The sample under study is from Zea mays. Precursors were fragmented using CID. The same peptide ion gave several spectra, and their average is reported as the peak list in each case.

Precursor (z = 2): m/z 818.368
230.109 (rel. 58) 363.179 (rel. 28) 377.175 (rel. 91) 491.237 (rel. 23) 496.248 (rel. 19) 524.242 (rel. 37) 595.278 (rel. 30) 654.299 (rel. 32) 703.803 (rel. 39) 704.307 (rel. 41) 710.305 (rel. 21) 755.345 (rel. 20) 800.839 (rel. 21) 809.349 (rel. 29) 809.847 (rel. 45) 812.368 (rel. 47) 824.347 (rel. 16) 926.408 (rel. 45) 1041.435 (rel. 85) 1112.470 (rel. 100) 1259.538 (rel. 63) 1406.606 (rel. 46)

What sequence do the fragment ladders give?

For precursor m/z 818.368 and charge 2+: neutral mass 1634.721 Da.

Reading the y ions from the C-terminus, with water plus a proton (19.018) as the start:
y(n) 363.179: +344.161 = a gap that this step does not resolve
y(n) 491.237: +128.058 = Q
y(n) 654.299: +163.062 = Y
y(n) 755.345: +101.046 = T
y(n) 812.368: +57.023 = G
y(n) 926.408: +114.040 = N
y(n) 1041.435: +115.027 = D
y(n) 1112.470: +71.035 = A
y(n) 1259.538: +147.068 = F
y(n) 1406.606: +147.068 = F
Intact peptide (MH+) less the final y ion: 229.12 = a gap consistent with K + T, or Q + T

b series | from N-terminus | start H+ (1.007):
b2 230.109: +229.102 = a gap consistent with Q + T
b3 377.175: +147.066 = F
b4 524.242: +147.067 = F
b5 595.278: +71.036 = A
b6 710.305: +115.027 = D
b7 824.347: +114.042 = N

Putting the steps together: [gap 229.102]FFADNGTYQ[gap 344.161]. This is not a full sequence.

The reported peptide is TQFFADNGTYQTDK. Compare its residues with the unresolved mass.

229.102: TQ, 229.106 by calculation
344.161: TDK, 344.170 by calculation
The peptide's calculated mass is 1634.721 Da.

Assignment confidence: firm
Matched peaks: b2+ at 230.109, y3+ at 363.179, b3+ at 377.175, y4+ at 491.237, a4+ at 496.248, b4+ at 524.242, b5+ at 595.278, y5+ at 654.299, y12++ at 703.803, y12++ iso1 at 704.307, b6+ at 710.305, y6+ at 755.345, prec-H2O++ at 809.349, prec-NH3++ at 809.847, y7+ at 812.368, b7+ at 824.347, y8+ at 926.408, y9+ at 1041.435, y10+ at 1112.470, y11+ at 1259.538, y12+ at 1406.606